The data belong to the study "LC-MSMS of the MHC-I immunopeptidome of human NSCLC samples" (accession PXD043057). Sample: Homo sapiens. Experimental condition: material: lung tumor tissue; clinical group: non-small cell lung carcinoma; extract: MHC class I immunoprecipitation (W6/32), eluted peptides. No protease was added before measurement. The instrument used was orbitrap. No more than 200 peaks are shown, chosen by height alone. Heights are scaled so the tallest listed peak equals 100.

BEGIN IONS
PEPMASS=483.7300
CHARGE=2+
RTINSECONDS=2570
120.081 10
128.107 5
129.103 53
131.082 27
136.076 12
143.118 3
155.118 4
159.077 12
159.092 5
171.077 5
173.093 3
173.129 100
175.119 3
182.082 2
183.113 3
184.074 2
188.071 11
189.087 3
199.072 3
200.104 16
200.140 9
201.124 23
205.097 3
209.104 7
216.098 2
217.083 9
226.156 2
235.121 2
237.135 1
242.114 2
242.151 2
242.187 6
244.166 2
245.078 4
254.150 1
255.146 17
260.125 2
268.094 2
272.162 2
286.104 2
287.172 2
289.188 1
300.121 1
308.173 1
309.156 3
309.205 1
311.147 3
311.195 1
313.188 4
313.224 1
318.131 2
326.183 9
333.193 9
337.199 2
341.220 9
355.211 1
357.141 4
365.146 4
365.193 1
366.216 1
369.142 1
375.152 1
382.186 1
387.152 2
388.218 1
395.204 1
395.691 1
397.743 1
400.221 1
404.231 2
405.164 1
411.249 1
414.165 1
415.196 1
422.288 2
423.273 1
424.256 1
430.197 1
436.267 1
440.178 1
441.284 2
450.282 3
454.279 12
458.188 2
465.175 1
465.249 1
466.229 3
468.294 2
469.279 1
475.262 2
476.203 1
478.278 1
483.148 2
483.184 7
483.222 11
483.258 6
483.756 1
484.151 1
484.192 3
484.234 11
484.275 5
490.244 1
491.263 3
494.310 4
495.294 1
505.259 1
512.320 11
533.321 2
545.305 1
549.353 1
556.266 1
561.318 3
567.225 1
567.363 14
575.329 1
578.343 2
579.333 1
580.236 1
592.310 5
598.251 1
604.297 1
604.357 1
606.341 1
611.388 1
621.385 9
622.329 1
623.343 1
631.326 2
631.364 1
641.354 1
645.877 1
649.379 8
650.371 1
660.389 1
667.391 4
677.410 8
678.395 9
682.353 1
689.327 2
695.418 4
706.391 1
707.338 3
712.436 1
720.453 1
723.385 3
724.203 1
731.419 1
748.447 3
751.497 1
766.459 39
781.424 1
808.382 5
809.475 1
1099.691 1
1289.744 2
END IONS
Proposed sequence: SATDTSAKW (very likely, 90%)
PTMs: none
Elemental formula: C41H63N11O16
Mass error: +0.0 ppm
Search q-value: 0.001
Species: Homo sapiens
Neutral mass: 965.445 Da
Residues the ladder does not order: S1-A2
Annotated peaks: {"205.097": "y1", "333.193": "y2", "404.231": "y3", "491.263": "y4", "592.310": "y5", "707.338": "y6", "808.382": "y7", "159.077": "b2", "260.125": "b3", "375.152": "b4", "476.203": "b5", "689.327": "y6-H2O", "395.691": "y7-H2O++", "242.114": "b3-H2O", "357.141": "b4-H2O", "458.188": "b5-H2O", "131.082": "a2", "159.092": "imm W"}